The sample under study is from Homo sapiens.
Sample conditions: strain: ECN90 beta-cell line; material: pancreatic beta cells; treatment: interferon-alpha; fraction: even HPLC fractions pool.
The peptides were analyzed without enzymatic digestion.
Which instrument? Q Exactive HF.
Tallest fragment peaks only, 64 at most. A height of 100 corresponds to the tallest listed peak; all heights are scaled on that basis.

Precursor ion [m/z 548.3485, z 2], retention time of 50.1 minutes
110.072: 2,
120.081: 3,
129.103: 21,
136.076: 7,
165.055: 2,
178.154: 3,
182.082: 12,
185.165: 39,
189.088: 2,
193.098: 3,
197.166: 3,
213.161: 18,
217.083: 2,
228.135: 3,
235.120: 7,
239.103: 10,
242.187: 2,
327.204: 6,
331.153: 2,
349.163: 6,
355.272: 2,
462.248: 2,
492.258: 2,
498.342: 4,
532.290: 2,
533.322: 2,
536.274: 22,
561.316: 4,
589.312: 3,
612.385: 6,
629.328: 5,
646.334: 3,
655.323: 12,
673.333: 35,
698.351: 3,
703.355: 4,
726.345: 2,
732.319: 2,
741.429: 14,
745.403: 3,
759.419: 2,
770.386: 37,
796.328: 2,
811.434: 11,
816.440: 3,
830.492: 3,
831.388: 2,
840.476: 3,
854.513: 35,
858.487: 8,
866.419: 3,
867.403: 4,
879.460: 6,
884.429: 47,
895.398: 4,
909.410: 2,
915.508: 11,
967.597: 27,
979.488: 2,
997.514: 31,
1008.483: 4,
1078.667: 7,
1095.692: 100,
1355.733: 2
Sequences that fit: {"KLIENPLLR": "high, 90%"}
Mods: none | Monoisotopic mass: 1094.6812 Da | Mass error: +1.2 ppm | Share of listed intensity explained: 30% | Bonds covered: 5 of 8 | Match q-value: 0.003 | Species: Homo sapiens | Precursor neutral mass: 1094.682 Da | Order not fixed by the main ion series: P6-R9
Fragment assignments: 242.187 b2, 355.272 b3, 498.342 y4, 612.385 y5, 741.429 y6, 854.513 y7, 967.597 y8, 1095.692 p
Probably mixed in: VLNPHPSLGY/2 at m/z 548.79, with 182.082 y1, 213.161 b2, 239.103 y2, 327.204 b3, 536.274 y5, 561.316 b5, 673.333 y6, 745.403 b7, 770.386 y7, 858.487 b8, 884.429 y8, 915.508 b9, 997.514 y9